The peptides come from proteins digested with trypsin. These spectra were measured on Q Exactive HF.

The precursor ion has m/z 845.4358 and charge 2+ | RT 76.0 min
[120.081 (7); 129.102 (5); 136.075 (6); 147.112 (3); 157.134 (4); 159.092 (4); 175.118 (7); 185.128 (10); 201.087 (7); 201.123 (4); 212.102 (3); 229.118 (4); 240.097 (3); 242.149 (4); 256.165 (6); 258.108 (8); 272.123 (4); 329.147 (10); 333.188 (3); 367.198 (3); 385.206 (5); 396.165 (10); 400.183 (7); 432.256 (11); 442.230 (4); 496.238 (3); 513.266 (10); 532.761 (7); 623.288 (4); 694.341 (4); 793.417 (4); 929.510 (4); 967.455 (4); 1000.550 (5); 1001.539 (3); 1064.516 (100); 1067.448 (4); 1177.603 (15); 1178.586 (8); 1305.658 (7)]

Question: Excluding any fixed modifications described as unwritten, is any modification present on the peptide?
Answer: Yes, it has propionamide on C8.

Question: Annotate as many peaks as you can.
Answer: {"y1 +R": 175.118, "y3 +SA": 333.188, "y4 +V": 432.256, "y7 +VFD": 793.417, "y8 +C(pam)": 967.455, "y9 +P": 1064.516, "y9++": 532.761, "y10 +L": 1177.603, "y11 +Q": 1305.658, "b2 +IA": 185.128, "b3 +A": 256.165, "b4 +E": 385.206, "b5 +Q": 513.266, "b4-H2O": 367.198, "b5-NH3": 496.238, "a2": 157.134, "internal-AE": 201.087, "internal-EQ-H2O": 240.097, "internal-QL": 242.149, "internal-EQ": 258.108, "internal-AAE": 272.123, "internal-AEQ": 329.147, "internal-AAEQ": 400.183, "internal-AEQL": 442.230, "imm(F)": 120.081}

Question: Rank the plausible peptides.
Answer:
1) IAAEQLPC(pam)VFDVSAR (90%)

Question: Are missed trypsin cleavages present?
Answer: Zero missed sites.

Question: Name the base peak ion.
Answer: m/z 1064.516, ion y9, the last 9 residues (PCVFDVSAR), charge 1+.